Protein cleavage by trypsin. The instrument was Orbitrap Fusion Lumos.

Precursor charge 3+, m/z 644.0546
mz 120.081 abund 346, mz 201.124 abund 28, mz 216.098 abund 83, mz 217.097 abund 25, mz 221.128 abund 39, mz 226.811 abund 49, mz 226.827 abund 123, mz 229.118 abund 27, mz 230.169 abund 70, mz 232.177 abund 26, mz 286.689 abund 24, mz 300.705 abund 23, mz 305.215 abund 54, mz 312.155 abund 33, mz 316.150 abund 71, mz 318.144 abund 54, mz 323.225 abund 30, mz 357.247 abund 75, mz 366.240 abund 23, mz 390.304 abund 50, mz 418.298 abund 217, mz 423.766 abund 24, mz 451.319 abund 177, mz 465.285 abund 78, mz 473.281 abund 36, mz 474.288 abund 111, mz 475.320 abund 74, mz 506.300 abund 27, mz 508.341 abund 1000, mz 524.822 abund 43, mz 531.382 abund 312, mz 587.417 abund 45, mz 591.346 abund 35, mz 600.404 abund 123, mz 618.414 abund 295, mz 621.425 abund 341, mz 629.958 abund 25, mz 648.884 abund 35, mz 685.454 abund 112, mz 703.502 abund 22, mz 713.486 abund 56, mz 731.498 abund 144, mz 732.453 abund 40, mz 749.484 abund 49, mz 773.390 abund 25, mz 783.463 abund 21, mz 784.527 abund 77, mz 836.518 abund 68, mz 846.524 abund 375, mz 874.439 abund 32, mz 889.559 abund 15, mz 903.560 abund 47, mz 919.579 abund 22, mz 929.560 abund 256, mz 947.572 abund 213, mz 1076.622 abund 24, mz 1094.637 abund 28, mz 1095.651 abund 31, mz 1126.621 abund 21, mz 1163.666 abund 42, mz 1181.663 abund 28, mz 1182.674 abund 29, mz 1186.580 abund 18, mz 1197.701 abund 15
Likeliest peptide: [TMTpro]-LISLDTFSQLGK[TMTpro], 99%
Chemical formula: C76[13C]14H150N16[15N]4O25; Theoretical neutral mass: 1929.1432 Da; Mass error: -0.6 ppm; Intensity explained: 75%; Bond coverage: 11 of 11; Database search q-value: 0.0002; Order not fixed by the main ion series: none
Marked peaks: 120.081 imm(F), 201.124 int IS, 216.098 int SQ, 229.118 int LD, 305.215 cleaved tag, 316.150 int SLD, 390.304 a1, 418.298 b1, 451.319 y1, 508.341 y2, 531.382 b2, 600.404 b3-H2O, 618.414 b3, 621.425 y3, 703.502 a4, 713.486 b4-H2O, 731.498 b4, 732.453 y4-NH3, 749.484 y4, 836.518 y5, 846.524 b5, 919.579 a6, 929.560 b6-H2O, 947.572 b6, 1076.622 b7-H2O, 1094.637 b7, 1163.666 b8-H2O, 1181.663 b8, 1182.674 b8 isotope
Probably co-isolated: [TMTpro]-GLPLVLLTNYPSQTGQDLANR/4 at m/z 644.36, with 473.281 y4, 475.320 b2, 685.454 b4, 773.390 y7, 784.527 b5, 874.439 y8, 1186.580 y11